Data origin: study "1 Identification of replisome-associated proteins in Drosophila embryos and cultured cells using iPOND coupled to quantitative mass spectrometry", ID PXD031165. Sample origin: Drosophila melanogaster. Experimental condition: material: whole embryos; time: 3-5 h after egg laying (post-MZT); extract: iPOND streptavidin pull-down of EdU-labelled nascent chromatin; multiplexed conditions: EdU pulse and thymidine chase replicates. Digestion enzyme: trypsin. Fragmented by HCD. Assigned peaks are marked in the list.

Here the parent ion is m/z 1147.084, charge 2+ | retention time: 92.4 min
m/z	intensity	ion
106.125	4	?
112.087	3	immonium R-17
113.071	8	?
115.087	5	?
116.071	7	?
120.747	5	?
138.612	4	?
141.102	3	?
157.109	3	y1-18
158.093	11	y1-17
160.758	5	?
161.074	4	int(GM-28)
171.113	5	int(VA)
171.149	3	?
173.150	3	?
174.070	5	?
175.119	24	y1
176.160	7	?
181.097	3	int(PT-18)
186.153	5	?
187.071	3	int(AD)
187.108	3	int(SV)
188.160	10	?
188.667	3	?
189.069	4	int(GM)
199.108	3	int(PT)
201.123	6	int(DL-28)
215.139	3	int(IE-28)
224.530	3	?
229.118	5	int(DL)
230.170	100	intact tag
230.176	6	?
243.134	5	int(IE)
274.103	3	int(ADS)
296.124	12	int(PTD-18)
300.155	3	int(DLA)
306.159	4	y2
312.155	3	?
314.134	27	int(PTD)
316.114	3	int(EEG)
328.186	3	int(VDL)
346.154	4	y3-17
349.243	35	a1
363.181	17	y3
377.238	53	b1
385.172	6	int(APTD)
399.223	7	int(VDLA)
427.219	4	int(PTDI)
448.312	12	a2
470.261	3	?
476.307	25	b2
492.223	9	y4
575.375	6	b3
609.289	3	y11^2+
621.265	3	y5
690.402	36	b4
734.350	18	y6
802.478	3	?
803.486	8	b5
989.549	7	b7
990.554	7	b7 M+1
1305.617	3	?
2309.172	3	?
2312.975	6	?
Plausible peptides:
  [TMT6plex]-FVVDLADSVAPTDIEEGMR | almost certain, 99%
Chemical formula: C97[13C]4H162N23[15N]O34S
Monoisotopic mass: 2292.1511 Da
Cleavages seen: 13 of 18
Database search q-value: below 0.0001
Order not fixed by the main ion series: A6-D7, V9-D13